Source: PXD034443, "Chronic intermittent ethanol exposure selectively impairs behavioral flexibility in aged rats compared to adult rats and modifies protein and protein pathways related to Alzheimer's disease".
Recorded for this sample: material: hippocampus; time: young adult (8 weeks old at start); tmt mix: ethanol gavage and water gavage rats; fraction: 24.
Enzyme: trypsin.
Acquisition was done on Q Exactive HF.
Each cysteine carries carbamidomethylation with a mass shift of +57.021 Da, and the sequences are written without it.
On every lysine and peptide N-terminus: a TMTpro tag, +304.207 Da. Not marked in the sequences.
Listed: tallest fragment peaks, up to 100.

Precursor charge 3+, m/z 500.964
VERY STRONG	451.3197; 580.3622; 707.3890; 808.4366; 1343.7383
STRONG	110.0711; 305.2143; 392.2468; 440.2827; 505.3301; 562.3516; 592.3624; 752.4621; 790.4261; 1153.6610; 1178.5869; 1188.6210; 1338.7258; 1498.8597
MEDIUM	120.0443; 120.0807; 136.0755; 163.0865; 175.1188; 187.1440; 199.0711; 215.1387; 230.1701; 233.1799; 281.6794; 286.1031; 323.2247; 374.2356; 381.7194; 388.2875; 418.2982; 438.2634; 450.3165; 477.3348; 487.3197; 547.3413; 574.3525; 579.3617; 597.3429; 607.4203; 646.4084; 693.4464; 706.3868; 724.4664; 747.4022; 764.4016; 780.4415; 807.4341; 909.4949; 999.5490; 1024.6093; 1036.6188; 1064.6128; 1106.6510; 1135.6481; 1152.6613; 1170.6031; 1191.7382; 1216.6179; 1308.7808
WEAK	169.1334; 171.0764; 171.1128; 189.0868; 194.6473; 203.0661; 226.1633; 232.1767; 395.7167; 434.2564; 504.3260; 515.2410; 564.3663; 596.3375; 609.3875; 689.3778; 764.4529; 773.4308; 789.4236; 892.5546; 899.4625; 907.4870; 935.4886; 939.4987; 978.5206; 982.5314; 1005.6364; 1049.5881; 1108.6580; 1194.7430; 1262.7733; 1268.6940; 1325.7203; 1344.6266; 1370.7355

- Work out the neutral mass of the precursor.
  Subtract 1.00728 from the m/z and multiply the result by 3: 1499.870 Da.

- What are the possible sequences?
  SLSDTIEK
Estimated probability: 99%

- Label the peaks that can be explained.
  580.3622: y2, 707.3890: b4, 451.3197: y1, 808.4366: b5, 790.4261: b5-H2O, 505.3301: b2, 592.3624: b3, 392.2468: b1, 305.2143: cleaved tag, 562.3516: y2-H2O, 187.1440: internal TI-CO, 693.4464: y3, 780.4415: a5, 574.3525: b3-H2O, 281.6794: y2-H2O^2+, 487.3197: b2-H2O, 215.1387: internal TI, 477.3348: a2, 689.3778: b4-H2O, 226.1633: y1^2+, 564.3663: a3, 203.0661: internal SD